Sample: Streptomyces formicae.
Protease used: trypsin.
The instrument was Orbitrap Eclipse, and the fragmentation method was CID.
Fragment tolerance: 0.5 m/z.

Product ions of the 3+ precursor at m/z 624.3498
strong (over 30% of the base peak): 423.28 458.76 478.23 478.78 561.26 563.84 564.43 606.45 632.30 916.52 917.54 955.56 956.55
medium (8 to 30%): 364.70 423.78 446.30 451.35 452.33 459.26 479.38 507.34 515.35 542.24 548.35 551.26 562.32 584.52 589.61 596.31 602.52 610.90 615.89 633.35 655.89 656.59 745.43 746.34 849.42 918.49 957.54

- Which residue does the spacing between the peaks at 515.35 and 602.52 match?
  Gap of 87.17 observed, consistent with residue mass 87.03 for serine (S).

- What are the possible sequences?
  [TMTpro]-PLSWGAPLLADDGVR, probability 99%

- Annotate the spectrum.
  446.30 (y4); 478.23 (y9++); 507.34 (b7++); 515.35 (b2); 542.24 (y11++); 561.26 (y5); 562.32 (y5 iso1); 563.84 (b8++); 602.52 (b3); 632.30 (y6); 633.35 (y6 iso1); 655.89 (b10++); 745.43 (y7); 849.42 (b14++); 916.52 (b6); 955.56 (y9)

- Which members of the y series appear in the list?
  y4, y5, y6, y7, y9 and y11.

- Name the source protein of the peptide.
  Secreted protein (KY5_7565, A0A291QM91), residues 292 to 306.

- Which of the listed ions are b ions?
  b2, b3, b6, b7, b8, b10 and b14.

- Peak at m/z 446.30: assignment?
  m/z 446.30 is y4: the last 4 residues (DGVR), charge 1+.